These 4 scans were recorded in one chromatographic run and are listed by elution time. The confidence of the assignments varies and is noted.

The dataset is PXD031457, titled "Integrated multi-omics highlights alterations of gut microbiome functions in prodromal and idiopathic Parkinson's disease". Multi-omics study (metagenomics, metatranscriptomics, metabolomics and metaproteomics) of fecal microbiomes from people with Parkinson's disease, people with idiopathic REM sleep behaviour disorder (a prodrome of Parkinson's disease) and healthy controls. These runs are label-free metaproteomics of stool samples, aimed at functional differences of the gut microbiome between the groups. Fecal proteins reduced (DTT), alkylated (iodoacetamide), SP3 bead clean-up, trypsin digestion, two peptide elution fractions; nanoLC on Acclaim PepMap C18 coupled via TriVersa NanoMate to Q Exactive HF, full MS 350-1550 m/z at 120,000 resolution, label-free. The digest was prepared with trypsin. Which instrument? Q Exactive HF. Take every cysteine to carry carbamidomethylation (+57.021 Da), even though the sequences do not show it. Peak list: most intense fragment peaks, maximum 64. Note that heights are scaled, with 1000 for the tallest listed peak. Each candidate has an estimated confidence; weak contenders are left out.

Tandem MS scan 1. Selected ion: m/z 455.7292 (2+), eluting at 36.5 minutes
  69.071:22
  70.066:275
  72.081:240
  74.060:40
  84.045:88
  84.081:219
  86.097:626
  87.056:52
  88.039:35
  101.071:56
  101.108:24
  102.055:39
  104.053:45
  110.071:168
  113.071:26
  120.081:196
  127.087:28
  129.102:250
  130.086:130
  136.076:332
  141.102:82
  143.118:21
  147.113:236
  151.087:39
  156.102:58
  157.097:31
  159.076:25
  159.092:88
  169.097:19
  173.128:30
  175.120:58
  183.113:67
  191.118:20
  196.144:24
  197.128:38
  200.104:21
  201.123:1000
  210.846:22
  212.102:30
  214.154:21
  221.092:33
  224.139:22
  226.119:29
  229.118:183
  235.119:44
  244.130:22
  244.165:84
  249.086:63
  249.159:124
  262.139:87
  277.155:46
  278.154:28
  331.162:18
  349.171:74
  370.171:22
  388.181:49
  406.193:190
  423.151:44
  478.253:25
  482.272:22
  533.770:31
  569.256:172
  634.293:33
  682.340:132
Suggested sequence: DILYGSDK
Confidence in the match: probable, 95%
Neutral mass: 909.444 Da; Order taken from the database: D1-I2
Peak annotations:
147.113: y(1)
262.139: y(2)
349.171: y(3)
406.193: y(4)
569.256: y(5)
682.340: y(6)
229.118: b(2)
129.102: y(1)-H2O
130.086: y(1)-NH3
244.130: y(2)-H2O
331.162: y(3)-H2O
388.181: y(4)-H2O
88.039: a(1)
201.123: a(2)
221.092: internal-YG
249.159: internal-LY-CO
277.155: internal-LY
423.151: internal-YGSD
84.081: Imm-K-NH3
86.097: Imm-L/I
101.108: Imm-K
136.076: Imm-Y

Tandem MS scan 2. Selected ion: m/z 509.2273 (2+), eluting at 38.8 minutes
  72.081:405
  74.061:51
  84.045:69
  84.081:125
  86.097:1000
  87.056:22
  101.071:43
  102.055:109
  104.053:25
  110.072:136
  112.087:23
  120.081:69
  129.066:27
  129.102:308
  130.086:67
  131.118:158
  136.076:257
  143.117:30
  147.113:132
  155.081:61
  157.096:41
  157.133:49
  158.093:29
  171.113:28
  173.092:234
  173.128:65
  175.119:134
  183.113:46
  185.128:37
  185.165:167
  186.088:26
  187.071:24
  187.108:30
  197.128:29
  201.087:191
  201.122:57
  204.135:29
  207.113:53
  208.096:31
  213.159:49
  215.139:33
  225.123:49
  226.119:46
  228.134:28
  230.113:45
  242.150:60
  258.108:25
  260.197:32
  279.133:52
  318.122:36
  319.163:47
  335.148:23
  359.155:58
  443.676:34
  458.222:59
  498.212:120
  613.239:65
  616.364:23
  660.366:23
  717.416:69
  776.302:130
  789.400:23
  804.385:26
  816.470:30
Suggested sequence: QIDYYCR
Confidence in the match: uncertain, 45%
Neutral mass: 1016.440 Da
Peak annotations:
175.119: y(1)
335.148: y(2)
498.212: y(3)
776.302: y(5)
242.150: b(2)
158.093: y(1)-NH3
318.122: y(2)-NH3
225.123: b(2)-NH3
101.071: a(1)
84.045: Imm-Q-NH3
86.097: Imm-L/I
112.087: Imm-R-NH3
136.076: Imm-Y

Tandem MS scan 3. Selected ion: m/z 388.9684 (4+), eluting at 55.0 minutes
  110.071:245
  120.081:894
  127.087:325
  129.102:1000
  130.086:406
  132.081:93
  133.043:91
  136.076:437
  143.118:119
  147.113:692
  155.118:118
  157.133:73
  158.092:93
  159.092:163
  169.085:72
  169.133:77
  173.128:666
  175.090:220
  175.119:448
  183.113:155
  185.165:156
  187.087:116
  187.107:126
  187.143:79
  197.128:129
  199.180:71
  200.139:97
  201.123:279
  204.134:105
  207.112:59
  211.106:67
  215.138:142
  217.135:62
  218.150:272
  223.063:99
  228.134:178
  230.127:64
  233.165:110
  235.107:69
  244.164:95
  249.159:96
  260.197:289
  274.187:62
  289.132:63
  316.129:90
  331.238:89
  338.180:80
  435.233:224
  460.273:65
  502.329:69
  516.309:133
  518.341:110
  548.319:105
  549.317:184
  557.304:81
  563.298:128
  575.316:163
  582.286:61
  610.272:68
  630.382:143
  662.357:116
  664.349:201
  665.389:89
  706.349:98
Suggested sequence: TVCKPSHLGLELAK
Confidence in the match: probable, 90%
Neutral mass: 1551.844 Da; Order taken from the database: T1-V2, C3-L8, G9-L10, E11-L12
Peak annotations:
147.113: y(1)
218.150: y(2)
460.273: y(4)
630.382: y(6)
201.123: b(2)
129.102: y(1)-H2O
130.086: y(1)-NH3
200.139: y(2)-H2O
183.113: b(2)-H2O
173.128: a(2)
338.180: internal-SHL
435.233: internal-PSHL
110.071: Imm-H
133.043: Imm-C(cam)

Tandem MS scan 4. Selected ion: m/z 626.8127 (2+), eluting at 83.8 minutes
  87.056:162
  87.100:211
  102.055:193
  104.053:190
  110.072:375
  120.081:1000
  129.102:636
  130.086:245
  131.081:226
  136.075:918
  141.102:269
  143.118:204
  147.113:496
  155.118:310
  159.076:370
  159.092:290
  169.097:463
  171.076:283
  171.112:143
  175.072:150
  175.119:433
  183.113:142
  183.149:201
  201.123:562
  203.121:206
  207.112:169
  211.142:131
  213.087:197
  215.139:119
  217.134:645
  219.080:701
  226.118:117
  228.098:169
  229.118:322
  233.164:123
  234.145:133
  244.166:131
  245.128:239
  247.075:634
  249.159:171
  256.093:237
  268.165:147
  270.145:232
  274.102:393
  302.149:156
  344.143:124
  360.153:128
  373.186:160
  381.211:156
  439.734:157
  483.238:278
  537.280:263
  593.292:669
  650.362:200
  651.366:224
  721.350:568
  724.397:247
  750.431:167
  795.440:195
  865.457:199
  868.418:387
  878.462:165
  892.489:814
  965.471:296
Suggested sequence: SSLPFGAPDFSK
Confidence in the match: secure, 98%
Neutral mass: 1251.611 Da; Order taken from the database: G6-A7, P8-D9
Peak annotations:
147.113: y(1)
234.145: y(2)
381.211: y(3)
593.292: y(5)
721.350: y(7)
868.418: y(8)
965.471: y(9)
483.238: y(9) 2+
175.072: b(2)
129.102: y(1)-H2O
130.086: y(1)-NH3
270.145: b(3)-H2O
226.118: internal-GAP
302.149: internal-PFG
360.153: internal-PDF
373.186: internal-PFGA
120.081: Imm-F